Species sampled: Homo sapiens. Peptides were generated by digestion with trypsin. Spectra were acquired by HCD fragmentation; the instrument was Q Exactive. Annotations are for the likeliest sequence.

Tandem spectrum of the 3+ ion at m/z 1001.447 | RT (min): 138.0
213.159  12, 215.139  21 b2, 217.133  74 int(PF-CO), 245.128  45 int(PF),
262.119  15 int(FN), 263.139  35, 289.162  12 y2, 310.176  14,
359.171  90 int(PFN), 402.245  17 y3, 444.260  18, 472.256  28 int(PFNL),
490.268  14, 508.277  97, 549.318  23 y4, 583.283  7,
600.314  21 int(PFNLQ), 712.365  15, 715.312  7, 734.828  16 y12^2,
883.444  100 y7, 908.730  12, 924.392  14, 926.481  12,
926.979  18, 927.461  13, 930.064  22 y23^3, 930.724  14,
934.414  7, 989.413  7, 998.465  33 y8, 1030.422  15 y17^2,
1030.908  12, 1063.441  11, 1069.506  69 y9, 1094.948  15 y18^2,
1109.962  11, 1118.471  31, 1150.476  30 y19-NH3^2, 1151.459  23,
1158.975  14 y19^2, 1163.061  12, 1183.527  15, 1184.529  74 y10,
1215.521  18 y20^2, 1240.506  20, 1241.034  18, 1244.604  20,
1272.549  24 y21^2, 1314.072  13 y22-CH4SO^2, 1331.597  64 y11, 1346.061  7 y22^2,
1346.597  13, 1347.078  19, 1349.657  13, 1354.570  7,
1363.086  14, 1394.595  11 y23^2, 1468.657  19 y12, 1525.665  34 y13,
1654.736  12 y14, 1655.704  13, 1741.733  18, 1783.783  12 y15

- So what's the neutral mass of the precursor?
  By the relation M = (m/z − 1.00728) × 3, M is 3001.319 Da.

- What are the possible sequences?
  1. ITPFNLQEEM[Oxidation]EEGHFDADGNYFLNR (prob. 99%)